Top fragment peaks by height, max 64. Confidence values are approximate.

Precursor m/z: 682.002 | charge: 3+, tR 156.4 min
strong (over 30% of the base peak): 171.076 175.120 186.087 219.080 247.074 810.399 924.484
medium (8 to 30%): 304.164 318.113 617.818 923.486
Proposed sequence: DMAMQFLGQVLEYTLER
Match probability: 90%
Other candidates: -
Modifications: none; Monoisotopic mass: 2042.9805 Da; Share of listed intensity explained: 81%; Bond coverage: 6 of 16
What each peak is: 175.120 y1 | 304.164 y2 | 810.399 y6 | 923.486 y7 | 247.074 b2 | 318.113 b3 | 219.080 a2 | 186.087 GQ internal | 924.484 y7 iso1

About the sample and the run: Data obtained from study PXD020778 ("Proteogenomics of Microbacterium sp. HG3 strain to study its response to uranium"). Sample species: Microbacterium sp. Enzymatic digestion was performed using trypsin. Instrument for these spectra: Q Exactive HF.